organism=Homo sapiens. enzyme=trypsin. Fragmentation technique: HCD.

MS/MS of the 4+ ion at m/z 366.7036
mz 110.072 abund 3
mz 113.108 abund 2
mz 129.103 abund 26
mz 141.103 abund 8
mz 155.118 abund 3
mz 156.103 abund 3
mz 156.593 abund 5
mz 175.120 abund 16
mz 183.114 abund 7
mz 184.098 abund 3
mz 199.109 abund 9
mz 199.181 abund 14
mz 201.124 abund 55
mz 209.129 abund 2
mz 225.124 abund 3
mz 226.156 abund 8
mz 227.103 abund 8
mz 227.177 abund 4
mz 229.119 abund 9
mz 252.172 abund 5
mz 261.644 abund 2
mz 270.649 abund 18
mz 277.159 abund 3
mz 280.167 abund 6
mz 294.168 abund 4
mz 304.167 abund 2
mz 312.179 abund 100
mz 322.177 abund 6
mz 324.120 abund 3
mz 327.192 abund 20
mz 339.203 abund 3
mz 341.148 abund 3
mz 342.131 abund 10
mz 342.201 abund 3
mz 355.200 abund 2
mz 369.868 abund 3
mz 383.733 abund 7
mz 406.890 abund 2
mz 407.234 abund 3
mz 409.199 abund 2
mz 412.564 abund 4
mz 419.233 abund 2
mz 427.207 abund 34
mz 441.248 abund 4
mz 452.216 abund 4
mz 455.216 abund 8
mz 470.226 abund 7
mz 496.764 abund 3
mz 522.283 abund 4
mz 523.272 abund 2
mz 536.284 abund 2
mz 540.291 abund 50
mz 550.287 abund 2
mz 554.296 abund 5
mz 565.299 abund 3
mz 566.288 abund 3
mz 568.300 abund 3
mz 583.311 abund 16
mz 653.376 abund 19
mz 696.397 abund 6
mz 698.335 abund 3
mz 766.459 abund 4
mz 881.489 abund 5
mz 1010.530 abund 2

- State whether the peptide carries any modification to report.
  Yes, the following: deamidation on N6.

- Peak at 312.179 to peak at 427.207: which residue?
  The observed gap, 115.028, agrees with the residue mass of aspartate (D), 115.027.

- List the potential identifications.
  1) DLKPEN(+0.98)LILDHR | 0.99

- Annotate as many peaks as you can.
  110.072,imm. H
156.593,y2^2+
175.120,y1
199.109,int(PE-CO)
199.181,int(LI-CO)
201.124,a2
226.156,int(KP)
227.103,int(PE)
227.177,int(LI)
229.119,b2
261.644,y4-H2O^2+
270.649,y4^2+
294.168,y2-H2O
312.179,y2
324.120,int(PEN(+0.98)-H2O)
327.192,y5^2+
339.203,b3-H2O
342.131,int(PEN(+0.98))
355.200,int(KPE)
369.868,y9^3+
383.733,y6^2+
409.199,y3-H2O
412.564,y10^3+
427.207,y3
441.248,y7^2+
455.216,int(PEN(+0.98)L)
470.226,int(KPEN(+0.98))
496.764,y8-H2O^2+
522.283,y4-H2O
540.291,y4
554.296,y9^2+
565.299,b5-H2O
566.288,b5-NH3
568.300,b10-NH3^2+
583.311,b5
653.376,y5
698.335,b6
766.459,y6
881.489,y7
1010.530,y8

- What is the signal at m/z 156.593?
  Assignment for m/z 156.593: y2^2+, i.e. the last 2 residues (HR), charge 2+.

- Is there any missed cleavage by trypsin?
  No missed sites.

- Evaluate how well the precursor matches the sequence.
  Compared with the calculated m/z (366.7018), the error amounts to +5.0 ppm.

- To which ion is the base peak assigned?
  The peak at m/z 312.179 comes from y2, that is, the last 2 residues (HR), charge 1+.